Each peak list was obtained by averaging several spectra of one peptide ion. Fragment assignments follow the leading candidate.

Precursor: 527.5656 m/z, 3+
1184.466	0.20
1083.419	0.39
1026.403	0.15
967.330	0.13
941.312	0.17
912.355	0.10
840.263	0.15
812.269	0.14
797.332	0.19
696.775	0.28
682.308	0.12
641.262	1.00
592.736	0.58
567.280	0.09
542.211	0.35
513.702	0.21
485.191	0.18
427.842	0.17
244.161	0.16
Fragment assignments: 244.161 = y2 +PK; 567.280 = y5 +DHA; 682.308 = y6 +D; 797.332 = y7 +D; 912.355 = y8 +D; 485.191 = y9²⁺ +G; 1026.403 = y10 +G; 513.702 = y10²⁺; 1083.419 = y11 +G; 542.211 = y11²⁺; 1184.466 = y12 +T; 592.736 = y12²⁺; 641.262 = y13²⁺ +P; 427.842 = y13³⁺; 696.775 = y14-H2O²⁺
Proposed peptides:
- GLEPTGGGDDDDHAPK - 0.99
Elemental formula: C64H97N19O28 | Calculated monoisotopic mass: 1579.6750 Da | Bond coverage: 10 of 15

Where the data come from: The material is from Zea mays. Fragmentation was carried out by CID.